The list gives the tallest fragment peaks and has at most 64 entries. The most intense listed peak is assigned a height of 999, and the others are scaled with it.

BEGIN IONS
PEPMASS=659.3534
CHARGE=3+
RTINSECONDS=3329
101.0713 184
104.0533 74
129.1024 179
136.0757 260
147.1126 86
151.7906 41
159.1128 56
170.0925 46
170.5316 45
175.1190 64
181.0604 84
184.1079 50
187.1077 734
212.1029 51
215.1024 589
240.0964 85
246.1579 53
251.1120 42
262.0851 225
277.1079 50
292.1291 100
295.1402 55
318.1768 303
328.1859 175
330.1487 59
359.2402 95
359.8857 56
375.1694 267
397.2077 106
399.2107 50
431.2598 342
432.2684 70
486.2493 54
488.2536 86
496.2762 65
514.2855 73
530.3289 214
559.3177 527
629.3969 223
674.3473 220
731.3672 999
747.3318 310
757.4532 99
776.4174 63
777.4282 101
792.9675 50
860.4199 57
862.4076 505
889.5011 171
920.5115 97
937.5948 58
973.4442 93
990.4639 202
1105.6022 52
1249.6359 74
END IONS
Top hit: DVLSVVNSGGQYQVVIGNK
Probability correct: 0.99
Modifications: none
Theoretical neutral mass: 1975.0375 Da
Intensity explained: 42%
Backbone bonds with an ion: 11 of 18
Protein match: PTS system, beta-glucoside-specific IIABC component, bglF5 (bglF5, Q184X5)
Identified fragments: 147.11 y1 | 318.18 y3 | 431.26 y4 | 530.33 y5 | 629.40 y6 | 757.45 y7 | 920.51 y8 | 1105.60 y10 | 215.10 b2 | 328.19 b3 | 514.29 b5 | 129.10 y1-H2O | 397.21 b4-H2O | 496.28 b5-H2O | 187.11 a2 | 101.07 immonium Q | 136.08 immonium Y
Probable co-eluting peptide: NM[Oxidation]LLGSDLEQMGDAELAR (3+), giving 175.12 y1 | 246.16 y2 | 262.09 b2 | 359.24 y3 | 375.17 b3 | 488.25 b4 | 559.32 y5 | 674.35 y6 | 731.37 y7 | 747.33 b7 | 860.42 b8 | 862.41 y8 | 990.46 y9

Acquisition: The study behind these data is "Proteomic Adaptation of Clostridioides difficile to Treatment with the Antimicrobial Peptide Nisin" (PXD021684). Biological source: Clostridioides difficile 630. Sample conditions: strain: 630Δerm; genotype: wild type; material: cells; medium: brain heart infusion; treatment: none (control, before nisin); time: 0 min; extract: membrane fraction; method: Q Exactive, top10 DDA. For digestion, trypsin was used. Acquired with HCD fragmentation.